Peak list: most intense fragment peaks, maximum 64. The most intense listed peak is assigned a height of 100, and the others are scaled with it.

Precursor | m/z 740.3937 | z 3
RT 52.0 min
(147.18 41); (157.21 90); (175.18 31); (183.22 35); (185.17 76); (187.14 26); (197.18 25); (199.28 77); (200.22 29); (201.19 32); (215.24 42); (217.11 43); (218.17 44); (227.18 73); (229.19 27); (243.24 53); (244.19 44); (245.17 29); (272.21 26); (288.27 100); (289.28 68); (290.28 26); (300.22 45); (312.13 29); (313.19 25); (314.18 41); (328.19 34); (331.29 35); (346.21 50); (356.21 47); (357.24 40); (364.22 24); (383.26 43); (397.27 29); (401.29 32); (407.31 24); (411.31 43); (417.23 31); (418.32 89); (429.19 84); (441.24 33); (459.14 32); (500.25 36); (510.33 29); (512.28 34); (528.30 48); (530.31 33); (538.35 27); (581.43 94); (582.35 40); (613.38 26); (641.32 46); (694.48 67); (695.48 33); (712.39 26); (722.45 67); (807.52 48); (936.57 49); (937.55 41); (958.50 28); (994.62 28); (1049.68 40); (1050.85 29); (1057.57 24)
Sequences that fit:
#1 AIDTEPESDVLLELLYSLAK [99%]
Modified residues: none; Precursor mass error: -1.2 ppm; Matched intensity: 38%; Bonds covered: 15 of 19; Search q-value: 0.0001; Taxon: Apis mellifera; Precursor neutral mass: 2218.159 Da; Stretches of unproven order: A1-I2, P6-D9
Identified fragments:
ion	m/z
y1	147.18
y2	218.17
y3	331.29
y4	418.32
y5	581.43
y6	694.48
y7	807.52
y8	936.57
y9	1049.68
b2	185.17
b3	300.22
b4	401.29
b5	530.31
b9	958.50
b10	1057.57
b4-H2O	383.26
b5-H2O	512.28
a2	157.21
a3	272.21
y5 isotope	582.35
y6 isotope	695.48
y9 isotope	1050.85

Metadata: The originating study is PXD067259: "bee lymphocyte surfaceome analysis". Organism of origin: Apis mellifera. Conditions of this sample: material: hemocytes; extract: cell-surface tryptic shaving peptides. The proteins underwent trypsin digestion. Measured on Orbitrap Exploris 240 (HCD). Fragments were measured at unit resolution, so match them within 0.5 m/z.